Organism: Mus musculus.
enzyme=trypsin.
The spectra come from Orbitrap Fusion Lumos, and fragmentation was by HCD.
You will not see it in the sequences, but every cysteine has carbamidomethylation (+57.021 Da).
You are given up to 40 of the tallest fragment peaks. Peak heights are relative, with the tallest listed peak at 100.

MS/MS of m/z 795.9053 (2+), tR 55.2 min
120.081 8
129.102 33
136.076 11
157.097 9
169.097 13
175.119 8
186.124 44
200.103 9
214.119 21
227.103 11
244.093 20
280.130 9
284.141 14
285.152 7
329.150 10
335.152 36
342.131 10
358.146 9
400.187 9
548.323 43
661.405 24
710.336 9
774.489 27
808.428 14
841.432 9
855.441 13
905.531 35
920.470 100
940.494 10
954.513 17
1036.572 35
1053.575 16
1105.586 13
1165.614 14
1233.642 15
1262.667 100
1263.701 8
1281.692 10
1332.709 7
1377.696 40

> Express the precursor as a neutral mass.
It is 1589.796 Da, since (m/z − 1.00728) × 2 gives that value.

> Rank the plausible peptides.
NVDPEMMLLPYLR
Reliability: 99%
Next best: none

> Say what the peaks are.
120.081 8 ?
129.102 33 ?
136.076 11 immonium Y
157.097 9 ?
169.097 13 ?
175.119 8 y1+
186.124 44 a2+
200.103 9 ?
214.119 21 b2+
227.103 11 internal-PE
244.093 20 ?
280.130 9 ?
284.141 14 ?
285.152 7 ?
329.150 10 b3+
335.152 36 ?
342.131 10 internal-DPE
358.146 9 internal-PEM
400.187 9 ?
548.323 43 y4+
661.405 24 y5+
710.336 9 ?
774.489 27 y6+
808.428 14 ?
841.432 9 ?
855.441 13 ?
905.531 35 y7+
920.470 100 ?
940.494 10 ?
954.513 17 ?
1036.572 35 y8+
1053.575 16 ?
1105.586 13 ?
1165.614 14 y9+
1233.642 15 ?
1262.667 100 y10+
1263.701 8 ?
1281.692 10 ?
1332.709 7 ?
1377.696 40 y11+

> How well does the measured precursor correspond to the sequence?
Error +0.9 ppm vs. calculated m/z 795.9046.

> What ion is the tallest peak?
m/z 1262.667 corresponds to y10+, i.e. the last 10 residues (PEMMLLPYLR), charge 1+.